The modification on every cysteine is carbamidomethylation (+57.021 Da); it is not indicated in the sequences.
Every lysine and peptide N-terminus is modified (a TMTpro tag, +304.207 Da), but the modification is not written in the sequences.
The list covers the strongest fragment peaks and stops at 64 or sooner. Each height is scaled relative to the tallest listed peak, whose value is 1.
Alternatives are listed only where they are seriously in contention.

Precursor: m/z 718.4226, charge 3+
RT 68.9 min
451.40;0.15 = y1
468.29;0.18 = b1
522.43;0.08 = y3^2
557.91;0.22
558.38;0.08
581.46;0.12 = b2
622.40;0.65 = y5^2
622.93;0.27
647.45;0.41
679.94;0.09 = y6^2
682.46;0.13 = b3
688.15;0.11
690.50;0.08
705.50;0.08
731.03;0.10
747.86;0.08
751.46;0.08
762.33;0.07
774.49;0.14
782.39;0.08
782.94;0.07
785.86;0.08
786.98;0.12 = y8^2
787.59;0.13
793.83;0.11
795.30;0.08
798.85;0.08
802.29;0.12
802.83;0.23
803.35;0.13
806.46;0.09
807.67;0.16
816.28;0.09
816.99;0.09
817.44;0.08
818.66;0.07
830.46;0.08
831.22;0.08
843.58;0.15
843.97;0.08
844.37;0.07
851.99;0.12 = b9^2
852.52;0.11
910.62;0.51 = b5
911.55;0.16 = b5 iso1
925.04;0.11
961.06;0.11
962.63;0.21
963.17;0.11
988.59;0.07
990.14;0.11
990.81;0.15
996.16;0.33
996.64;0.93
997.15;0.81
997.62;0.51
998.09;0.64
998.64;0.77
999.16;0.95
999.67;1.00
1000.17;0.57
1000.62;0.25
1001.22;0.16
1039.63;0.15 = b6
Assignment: YITLDEACKK
Posterior probability: 90%
Modifications: only the fixed ones | Calculated monoisotopic mass: 2152.2384 Da | Error: +3.5 ppm | Share of listed intensity explained: 17% | Bond coverage: 8 of 9 | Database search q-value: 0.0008 | Precursor neutral mass: 2152.246 Da | Residues whose order the peaks leave open: C8-K9

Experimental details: The sample under study is from Macaca mulatta. Conditions of this sample: run type: fraction series; material: seminal fluid; mixed conditions: pre-THC, moderate THC, heavy THC and post-discontinuation samples plus pooled reference. The digesting enzyme was trypsin. Note that the instrument was Orbitrap Fusion. Expect fragment mass errors of up to 0.5 m/z.